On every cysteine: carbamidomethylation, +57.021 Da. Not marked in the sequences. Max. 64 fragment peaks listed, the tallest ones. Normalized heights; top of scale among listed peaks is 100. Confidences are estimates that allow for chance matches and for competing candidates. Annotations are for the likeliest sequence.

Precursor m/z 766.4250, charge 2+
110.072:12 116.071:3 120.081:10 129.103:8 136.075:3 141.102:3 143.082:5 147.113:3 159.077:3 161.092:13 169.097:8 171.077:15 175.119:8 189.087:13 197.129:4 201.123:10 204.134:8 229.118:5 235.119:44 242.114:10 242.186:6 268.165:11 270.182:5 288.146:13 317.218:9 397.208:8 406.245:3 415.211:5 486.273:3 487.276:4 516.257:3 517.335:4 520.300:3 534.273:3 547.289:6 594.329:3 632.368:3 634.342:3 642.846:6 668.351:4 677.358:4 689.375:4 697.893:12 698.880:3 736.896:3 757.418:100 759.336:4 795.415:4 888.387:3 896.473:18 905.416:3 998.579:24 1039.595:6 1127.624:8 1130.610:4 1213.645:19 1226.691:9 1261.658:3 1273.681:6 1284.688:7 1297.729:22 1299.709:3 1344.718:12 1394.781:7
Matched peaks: 175.119 (y1); 689.375 (y6); 998.579 (y9); 1127.624 (y10); 1226.691 (y11); 1297.729 (y12); 1394.781 (y13); 697.893 (y13++); 235.119 (b2); 534.273 (b5); 288.146 (b3-H2O); 516.257 (b5-H2O); 757.418 (prec-H2O++); 141.102 (int. PA-CO); 159.077 (int. SA); 169.097 (int. PA); 201.123 (int. LS); 229.118 (int. VE); 268.165 (int. PAV); 397.208 (int. PAVE); 110.072 (imm H)
Interpretation: HPAVEPLVLSAWGR (confidence 99%)
Modified residues: none | Elemental formula: C71H110N20O18 | Theoretical neutral mass: 1530.8307 Da | Share of listed intensity explained: 55% | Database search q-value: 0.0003 | Precursor neutral mass: 1530.835 Da | Order not fixed by the main ion series: P6-V8, L9-G13

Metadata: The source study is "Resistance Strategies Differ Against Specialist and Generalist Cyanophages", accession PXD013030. Conditions of this sample: organism: Synechococcus; treatment: cyanophage infection. Proteins were proteolysed with trypsin. The measurements used Q Exactive as the mass spectrometer and HCD for fragmentation.